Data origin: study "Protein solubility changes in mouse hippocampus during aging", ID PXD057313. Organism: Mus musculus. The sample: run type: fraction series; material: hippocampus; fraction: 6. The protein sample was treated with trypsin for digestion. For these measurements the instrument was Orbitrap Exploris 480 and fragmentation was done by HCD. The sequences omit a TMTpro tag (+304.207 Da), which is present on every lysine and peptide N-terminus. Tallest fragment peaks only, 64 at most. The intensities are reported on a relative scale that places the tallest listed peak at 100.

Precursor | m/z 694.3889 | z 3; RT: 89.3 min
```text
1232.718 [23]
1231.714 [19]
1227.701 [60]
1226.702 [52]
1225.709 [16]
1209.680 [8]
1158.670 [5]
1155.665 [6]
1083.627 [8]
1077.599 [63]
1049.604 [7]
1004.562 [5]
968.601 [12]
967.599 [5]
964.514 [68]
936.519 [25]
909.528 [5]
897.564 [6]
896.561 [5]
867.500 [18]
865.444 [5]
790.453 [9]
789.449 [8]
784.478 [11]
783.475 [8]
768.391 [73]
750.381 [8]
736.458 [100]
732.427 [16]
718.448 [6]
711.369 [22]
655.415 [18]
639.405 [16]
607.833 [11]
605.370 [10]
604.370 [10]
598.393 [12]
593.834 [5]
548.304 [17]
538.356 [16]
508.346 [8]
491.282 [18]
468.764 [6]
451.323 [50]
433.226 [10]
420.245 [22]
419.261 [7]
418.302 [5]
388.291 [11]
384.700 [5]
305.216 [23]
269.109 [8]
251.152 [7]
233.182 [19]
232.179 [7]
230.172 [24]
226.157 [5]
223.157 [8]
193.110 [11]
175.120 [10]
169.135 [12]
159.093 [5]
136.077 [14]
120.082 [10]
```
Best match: NEYGPVLHMPTSK
P(correct): 0.99
Close rivals: none in contention
PTMs: only the fixed ones; Precursor mass error: +8.5 ppm; Cleavages seen: 12 of 12; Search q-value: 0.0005; Source protein: Pleiotropic regulator 1 (Plrg1, Q922V4); Neutral mass: 2080.145 Da
Marked peaks:
m/z 136.077: Imm-Y
m/z 223.157: internal LH-CO
m/z 251.152: internal LH
m/z 269.109: internal HM
m/z 305.216: tag ion
m/z 419.261: b1+
m/z 451.323: y1+
m/z 538.356: y2+
m/z 548.304: b2+
m/z 607.833: b8++
m/z 639.405: y3+
m/z 711.369: b3+
m/z 718.448: y4-H2O+
m/z 736.458: y4+
m/z 750.381: b4-H2O+
m/z 768.391: b4+
m/z 865.444: b5+
m/z 867.500: y5+
m/z 964.514: b6+
m/z 1004.562: y6+
m/z 1049.604: a7+
m/z 1077.599: b7+
Likely also present: DALQGFK, charge 2, m/z 693.92; its peaks: b2+ 491.282, y2+ 598.393, b3+ 604.370, y3+ 655.415, b4+ 732.427, y4+ 783.475, b5+ 789.449, y5+ 896.561, b6+ 936.519, y6+ 967.599